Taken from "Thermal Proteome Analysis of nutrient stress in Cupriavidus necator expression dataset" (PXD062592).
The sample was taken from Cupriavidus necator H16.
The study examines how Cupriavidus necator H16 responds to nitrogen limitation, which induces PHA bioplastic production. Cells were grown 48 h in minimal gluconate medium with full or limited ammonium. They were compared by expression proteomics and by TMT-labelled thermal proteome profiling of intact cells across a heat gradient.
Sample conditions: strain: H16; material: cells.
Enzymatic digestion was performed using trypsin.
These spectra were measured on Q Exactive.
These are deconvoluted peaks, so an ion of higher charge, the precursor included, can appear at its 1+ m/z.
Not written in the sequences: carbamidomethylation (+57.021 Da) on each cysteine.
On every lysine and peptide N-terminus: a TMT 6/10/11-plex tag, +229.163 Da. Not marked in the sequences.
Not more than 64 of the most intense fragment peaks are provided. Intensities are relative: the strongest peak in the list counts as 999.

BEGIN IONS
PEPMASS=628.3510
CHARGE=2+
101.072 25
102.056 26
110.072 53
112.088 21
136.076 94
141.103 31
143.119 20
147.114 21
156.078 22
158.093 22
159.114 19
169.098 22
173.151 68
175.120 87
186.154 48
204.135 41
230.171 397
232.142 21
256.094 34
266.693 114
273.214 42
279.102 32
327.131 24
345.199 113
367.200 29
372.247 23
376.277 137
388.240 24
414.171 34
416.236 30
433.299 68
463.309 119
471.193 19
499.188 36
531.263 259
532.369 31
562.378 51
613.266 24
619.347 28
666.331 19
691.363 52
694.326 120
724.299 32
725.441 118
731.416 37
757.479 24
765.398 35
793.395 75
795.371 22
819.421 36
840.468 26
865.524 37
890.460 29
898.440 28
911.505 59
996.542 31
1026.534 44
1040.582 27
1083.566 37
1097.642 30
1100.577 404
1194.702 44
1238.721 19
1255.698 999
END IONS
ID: DADYVSK [near certain, 99%]
Chemical formula: C50[13C]8H92N10[15N]2O18
Calculated monoisotopic mass: 1254.6862 Da
Error: +1.0 ppm
Backbone bonds with an ion: 6 of 6
Source protein: Periplasmic nitrate reductase (napA, P39185)
Residues: 340-346
Protein's organism: Cupriavidus necator
Measured neutral mass: 1254.687 Da
Stretches of unproven order: none
Labelled peaks:
- 1255.698: precursor
- 230.171: intact tag
- 531.263: b3
- 376.277: y1
- 694.326: b4
- 463.309: y2
- 725.441: y4
- 345.199: b1
- 136.076: immonium Y
- 793.395: b5
- 911.505: y6
- 562.378: y3
- 765.398: a5
- 416.236: b2
- 619.347: precursor-H2O^2
- 840.468: y5
- 388.240: a2
- 666.331: a4